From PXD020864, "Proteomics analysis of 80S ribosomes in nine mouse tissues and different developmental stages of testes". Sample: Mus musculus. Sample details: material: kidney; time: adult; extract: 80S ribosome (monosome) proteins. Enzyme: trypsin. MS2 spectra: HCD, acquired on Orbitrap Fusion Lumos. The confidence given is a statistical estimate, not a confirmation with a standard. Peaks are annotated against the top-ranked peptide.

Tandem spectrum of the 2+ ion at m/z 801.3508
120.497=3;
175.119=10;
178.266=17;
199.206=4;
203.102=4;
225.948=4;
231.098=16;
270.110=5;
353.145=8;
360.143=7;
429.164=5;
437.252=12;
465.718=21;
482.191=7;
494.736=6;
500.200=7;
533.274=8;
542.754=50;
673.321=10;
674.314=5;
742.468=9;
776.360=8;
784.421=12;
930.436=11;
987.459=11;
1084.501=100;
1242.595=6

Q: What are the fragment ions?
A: y1 (175.119); y5 (533.274); y8 (776.360); y10 (930.436); y10²⁺ (465.718); y11 (987.459); y12 (1084.501); y12²⁺ (542.754); y14 (1242.595); b2 (231.098); b3 (360.143); b4-H2O (429.164); b5-H2O (500.200); a2 (203.102)

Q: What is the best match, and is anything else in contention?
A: TEESAPGPGGADAASER (confident)

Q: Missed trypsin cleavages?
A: No missed sites.

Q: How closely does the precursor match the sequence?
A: From the calculated m/z, 801.3555, an error of -5.9 ppm follows.